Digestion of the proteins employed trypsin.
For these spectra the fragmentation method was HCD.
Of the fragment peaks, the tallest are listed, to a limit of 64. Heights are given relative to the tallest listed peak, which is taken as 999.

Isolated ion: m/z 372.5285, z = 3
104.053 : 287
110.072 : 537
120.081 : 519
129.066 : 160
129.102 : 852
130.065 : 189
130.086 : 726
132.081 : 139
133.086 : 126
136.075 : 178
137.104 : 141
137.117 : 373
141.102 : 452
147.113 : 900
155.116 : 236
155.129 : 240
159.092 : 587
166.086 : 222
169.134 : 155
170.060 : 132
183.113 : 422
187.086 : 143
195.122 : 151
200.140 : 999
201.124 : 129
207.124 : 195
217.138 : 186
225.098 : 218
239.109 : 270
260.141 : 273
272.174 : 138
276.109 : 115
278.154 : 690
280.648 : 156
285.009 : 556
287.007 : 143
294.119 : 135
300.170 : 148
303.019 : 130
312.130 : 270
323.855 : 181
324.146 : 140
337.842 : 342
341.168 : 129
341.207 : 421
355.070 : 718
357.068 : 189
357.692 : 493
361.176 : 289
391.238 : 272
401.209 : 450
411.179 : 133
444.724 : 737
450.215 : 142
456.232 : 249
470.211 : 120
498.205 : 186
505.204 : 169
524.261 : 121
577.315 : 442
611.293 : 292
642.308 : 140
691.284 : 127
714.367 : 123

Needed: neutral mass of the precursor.
1114.564 Da, obtained as 3 × (m/z − 1.00728).

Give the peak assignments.
147.113 y1 +K, 278.154 y2 +M, 391.238 y3 +L, 577.315 y4 +W, 357.692 y5 2+ +H, 401.209 y6 2+ +S, 444.724 y7 2+ +S, 129.102 y1-H2O, 130.086 y1-NH3, 260.141 y2-H2O, 280.648 y4-NH3 2+, 200.140 a2, 294.119 int. SSH-H2O, 312.130 int. SSH, 411.179 int. SHW, 524.261 int. SHWL, 104.053 imm(M), 110.072 imm(H), 159.092 imm(W)

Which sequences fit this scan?
NLSSHWLMK
Reliability: very high

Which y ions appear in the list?
y1, y2, y3, y4, y5, y6 and y7.